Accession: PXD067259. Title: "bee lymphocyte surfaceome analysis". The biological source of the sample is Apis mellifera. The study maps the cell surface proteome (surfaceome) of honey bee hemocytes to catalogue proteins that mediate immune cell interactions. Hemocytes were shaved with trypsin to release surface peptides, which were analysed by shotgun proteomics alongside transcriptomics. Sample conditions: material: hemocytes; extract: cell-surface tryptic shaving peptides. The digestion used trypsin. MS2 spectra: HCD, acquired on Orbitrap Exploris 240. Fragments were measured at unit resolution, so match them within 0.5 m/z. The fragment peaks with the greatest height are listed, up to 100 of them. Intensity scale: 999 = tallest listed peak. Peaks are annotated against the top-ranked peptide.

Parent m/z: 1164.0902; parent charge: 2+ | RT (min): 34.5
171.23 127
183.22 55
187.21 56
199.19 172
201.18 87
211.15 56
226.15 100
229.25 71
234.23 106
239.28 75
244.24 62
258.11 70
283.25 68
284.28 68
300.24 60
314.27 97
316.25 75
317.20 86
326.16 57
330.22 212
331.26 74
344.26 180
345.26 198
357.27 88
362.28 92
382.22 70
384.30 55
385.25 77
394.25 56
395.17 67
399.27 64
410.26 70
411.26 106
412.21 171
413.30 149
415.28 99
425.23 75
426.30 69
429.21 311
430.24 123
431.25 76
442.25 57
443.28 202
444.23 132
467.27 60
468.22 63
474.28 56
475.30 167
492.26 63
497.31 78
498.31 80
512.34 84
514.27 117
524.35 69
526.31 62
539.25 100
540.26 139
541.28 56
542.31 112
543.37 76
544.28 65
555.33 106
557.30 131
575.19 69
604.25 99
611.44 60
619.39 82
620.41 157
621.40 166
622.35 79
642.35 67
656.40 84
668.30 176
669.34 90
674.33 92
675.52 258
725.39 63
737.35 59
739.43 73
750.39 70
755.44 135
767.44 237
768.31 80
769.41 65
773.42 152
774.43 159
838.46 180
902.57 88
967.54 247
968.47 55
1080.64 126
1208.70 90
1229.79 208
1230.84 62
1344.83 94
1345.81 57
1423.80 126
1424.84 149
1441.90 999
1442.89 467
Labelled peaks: 234.23 -> y2 +SK, 362.28 -> y3 +Q, 475.30 -> y4 +L, 604.25 -> y5 +E, 675.52 -> y6 +A, 774.43 -> y7 +V, 902.57 -> y8 +Q, 1229.79 -> y11 +AQQ, 1344.83 -> y12 +N(deam), 1441.90 -> y13 +P, 199.19 -> b2 +VV, 314.27 -> b3 +D, 429.21 -> b4 +D, 542.31 -> b5 +I, 773.42 -> b8 +SSG, 344.26 -> y3-H2O, 345.26 -> y3-NH3, 1423.80 -> y13-H2O, 411.26 -> b4-H2O, 524.35 -> b5-H2O, 611.44 -> b6-H2O, 755.44 -> b8-H2O, 1080.64 -> b11-H2O, 171.23 -> a2, 514.27 -> a5, 430.24 -> b4 13C, 1230.84 -> y11 13C, 1345.81 -> y12 13C, 1442.89 -> y13 13C
Best hit: VVDDISSGIPN(deam)AQQQVAELQSK (leaning); VVDDISSGIPNAQQ(deam)QVAELQSK (doubtful); VVDDISSGIPNAQ(deam)QQVAELQSK (doubtful)
Same sequence; the site is what is uncertain.
Protein: Apolipophorin-III-like protein (A4, A0A8U1C068) | Measured neutral mass: 2326.166 Da